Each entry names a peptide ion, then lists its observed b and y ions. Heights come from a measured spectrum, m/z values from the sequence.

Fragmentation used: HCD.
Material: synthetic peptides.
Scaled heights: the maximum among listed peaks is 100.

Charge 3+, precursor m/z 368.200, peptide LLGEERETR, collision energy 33
175.1190	43	y1
227.1754	2	b2
276.1666	43	y2
281.1588	13	y4^2+
345.6801	35	y5^2+
405.2092	10	y3
410.2014	3	y6^2+
438.7121	100	y7^2+
495.2542	93	y8^2+

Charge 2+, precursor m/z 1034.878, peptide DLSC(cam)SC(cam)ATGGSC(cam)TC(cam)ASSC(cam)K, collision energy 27
147.1128	2	y1
229.1183	11	b2
307.1435	11	y2
316.1503	8	b3
394.1755	21	y3
476.1810	4	b4
481.2075	27	y4
552.2446	17	y5
563.2130	4	b5
712.2753	15	y6
723.2437	4	b6
753.7756	3	y14^2+
794.2808	7	b7
797.2916	4	y15^2+
813.3229	14	y7
877.3069	14	y16^2+
895.3284	9	b8
920.8230	13	y17^2+
973.3536	18	y8
1009.3713	3	b10
1060.3856	21	y9
1096.4034	3	b11
1117.4071	32	y10
1174.4286	100	y11
1275.4762	79	y12
1346.5133	42	y13
1357.4817	3	b13
1506.5439	28	y14
1593.5760	26	y15
1753.6067	4	y16
1840.6387	2	y17

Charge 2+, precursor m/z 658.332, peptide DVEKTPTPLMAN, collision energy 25
133.0608	56	y1
204.0979	99	y2
215.1026	47	b2
335.1384	40	y3
344.1452	18	b3
434.7242	27	b8^2+
448.2224	3	y4
472.2402	14	b4
491.2662	72	b9^2+
545.2752	80	y5
551.2841	7	y10^2+
556.7864	51	b10^2+
573.2878	32	b5
592.3050	24	b11^2+
646.3229	5	y6
670.3406	5	b6
743.3756	23	y7
771.3883	57	b7
844.4233	18	y8
972.5182	21	y9
981.5251	100	b9
1101.5609	28	y10
1112.5657	51	b10
1183.6028	17	b11

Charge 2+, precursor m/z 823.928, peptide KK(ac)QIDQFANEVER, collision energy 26
175.1190	24	y1
299.2078	56	b2
304.1616	11	y2
403.2299	14	y3
427.2664	21	b3
532.2725	5	y4
540.3504	20	b4
646.3155	15	y5
655.3774	51	b5
717.3526	33	y6
759.8810	65	y12^2+
783.4359	9	b6
864.4210	32	y7
930.5043	10	b7
992.4796	77	y8
1001.5414	5	b8
1107.5065	86	y9
1220.5906	63	y10
1244.6270	10	b10
1343.6954	4	b11
1348.6492	100	y11
1472.7380	13	b12
1518.7546	26	y12

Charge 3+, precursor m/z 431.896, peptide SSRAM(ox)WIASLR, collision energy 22
175.1190	2	y1
223.6397	2	y4^2+
275.1261	3	b5^2+
280.1818	2	y5^2+
288.2030	1	y2
368.1658	20	b6^2+
375.2350	13	y3
402.2096	2	b4
424.7078	8	b7^2+
446.2722	100	y4
460.2263	1	b8^2+
549.2449	12	b5
559.3562	12	y5
560.3082	2	y9^2+
603.8242	2	y10^2+
735.3243	31	b6
745.4355	4	y6
848.4083	2	b7

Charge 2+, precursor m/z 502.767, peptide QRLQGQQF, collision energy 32
166.0863	42	y1
263.6584	2	b4^2+
285.1670	19	b2
292.1692	9	b5^2+
294.1448	14	y2
356.1985	15	b6^2+
398.2510	13	b3
420.2278	5	b7^2+
526.3096	66	b4
583.3311	45	b5
711.3896	100	b6
839.4482	27	b7